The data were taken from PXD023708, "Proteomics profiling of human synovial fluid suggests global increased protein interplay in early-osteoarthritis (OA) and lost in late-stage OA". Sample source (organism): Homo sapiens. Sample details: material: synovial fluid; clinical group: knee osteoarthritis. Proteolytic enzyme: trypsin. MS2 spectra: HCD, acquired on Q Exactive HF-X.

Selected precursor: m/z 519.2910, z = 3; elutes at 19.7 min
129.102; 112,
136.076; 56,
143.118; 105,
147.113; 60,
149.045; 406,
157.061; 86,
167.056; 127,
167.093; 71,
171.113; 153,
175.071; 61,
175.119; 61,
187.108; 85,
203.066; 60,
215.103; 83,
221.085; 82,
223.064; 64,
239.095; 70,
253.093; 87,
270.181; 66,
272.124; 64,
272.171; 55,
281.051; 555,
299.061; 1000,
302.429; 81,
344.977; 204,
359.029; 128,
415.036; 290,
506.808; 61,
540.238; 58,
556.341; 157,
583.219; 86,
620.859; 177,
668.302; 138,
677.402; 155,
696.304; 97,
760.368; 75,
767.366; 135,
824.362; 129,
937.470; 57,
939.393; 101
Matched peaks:
| m/z | ion |
|---|---|
| 136.08 | immonium Y |
| 175.07 | a2 |
| 175.12 | y1 |
| 203.07 | b2 |
| 272.17 | y2 |
| 506.81 | y8 2+ |
| 556.34 | y9 2+ |
| 620.86 | y10 2+ |
| 677.40 | y11 2+ |
Best hit: SDLEVAHYKLKPR
Match probability: 90%
Mods: none
Molecular formula: C70H114N20O20
Monoisotopic mass: 1554.8518 Da
Mass error: -0.4 ppm
Explained intensity: 15%
Backbone bonds with an ion: 6 of 12
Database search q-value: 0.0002
Protein match: Complement component C8 beta chain (C8B, P07358)
Location: 297-309
Stretches of unproven order: S1-D2, A6-K11
Probably mixed in: VDGALC[Carbamidomethyl]M[Oxidation]EK, charge 2, m/z 519.73; its peaks: y1 147.11, b2 215.10, b3 272.12, y4 583.22, y5 696.30, y7 824.36, y8 939.39